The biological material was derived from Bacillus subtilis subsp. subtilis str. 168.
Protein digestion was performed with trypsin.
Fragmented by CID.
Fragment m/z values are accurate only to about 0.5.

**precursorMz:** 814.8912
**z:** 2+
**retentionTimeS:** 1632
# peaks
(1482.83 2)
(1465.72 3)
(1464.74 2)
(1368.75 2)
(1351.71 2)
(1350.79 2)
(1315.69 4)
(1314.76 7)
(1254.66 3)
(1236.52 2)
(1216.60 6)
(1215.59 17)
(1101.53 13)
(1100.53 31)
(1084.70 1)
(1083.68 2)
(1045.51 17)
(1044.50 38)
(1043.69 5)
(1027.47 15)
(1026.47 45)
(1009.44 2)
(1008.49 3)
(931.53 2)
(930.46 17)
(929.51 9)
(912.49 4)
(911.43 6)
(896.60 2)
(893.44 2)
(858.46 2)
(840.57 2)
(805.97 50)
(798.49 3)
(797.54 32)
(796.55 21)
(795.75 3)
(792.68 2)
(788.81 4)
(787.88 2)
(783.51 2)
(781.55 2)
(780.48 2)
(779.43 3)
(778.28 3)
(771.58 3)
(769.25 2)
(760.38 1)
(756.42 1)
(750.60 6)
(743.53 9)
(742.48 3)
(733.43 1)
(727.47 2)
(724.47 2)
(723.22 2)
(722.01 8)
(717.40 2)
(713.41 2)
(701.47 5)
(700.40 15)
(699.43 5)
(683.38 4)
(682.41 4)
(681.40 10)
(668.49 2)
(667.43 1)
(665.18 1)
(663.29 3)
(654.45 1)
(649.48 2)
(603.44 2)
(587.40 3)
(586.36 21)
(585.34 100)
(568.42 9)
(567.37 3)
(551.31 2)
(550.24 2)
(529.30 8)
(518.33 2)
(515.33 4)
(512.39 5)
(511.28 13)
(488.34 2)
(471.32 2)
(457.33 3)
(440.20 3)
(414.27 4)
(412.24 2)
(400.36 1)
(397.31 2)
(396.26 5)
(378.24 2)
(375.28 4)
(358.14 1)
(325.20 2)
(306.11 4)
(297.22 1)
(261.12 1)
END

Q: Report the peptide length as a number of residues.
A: Residue count: 15.

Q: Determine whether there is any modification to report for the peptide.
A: No modifications to list.

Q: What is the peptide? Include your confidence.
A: EGKVDGLDDDPLNNK (very high, 99%)

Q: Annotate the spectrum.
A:
| m/z | ion |
|---|---|
| 375.28 | y3 |
| 396.26 | b4-18 |
| 414.27 | b4 |
| 488.34 | y4 |
| 511.28 | b5-18 |
| 529.30 | b5 |
| 567.37 | y5-18 |
| 568.42 | y5-17 or b6-18 |
| 585.34 | y5 |
| 586.36 | b6 |
| 587.40 | b6+i |
| 681.40 | b7-18 |
| 683.38 | y6-17 |
| 699.43 | b7 |
| 700.40 | y6 |
| 701.47 | y6+i |
| 722.01 | y13(2+) |
| 750.60 | y14(2+) |
| 796.55 | b8-18 |
| 805.97 | precursor-18(2+) |
| 911.43 | b9-18 |
| 929.51 | b9 |
| 930.46 | y8 |
| 931.53 | y8+i |
| 1026.47 | b10-18 or y9-17 |
| 1043.69 | y9 |
| 1044.50 | b10 |
| 1045.51 | b10+i |
| 1100.53 | y10 |
| 1101.53 | y10+i |
| 1215.59 | y11 |
| 1216.60 | y11+i |
| 1236.52 | b12-18 |
| 1254.66 | b12 |
| 1314.76 | y12 |
| 1315.69 | y12+i |
| 1350.79 | b13-18 |
| 1464.74 | b14-18 |
| 1465.72 | b14-17 |

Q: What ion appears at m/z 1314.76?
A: The peak at m/z 1314.76 is assigned to y12, which represents the last 12 residues (VDGLDDDPLNNK), charge 1+.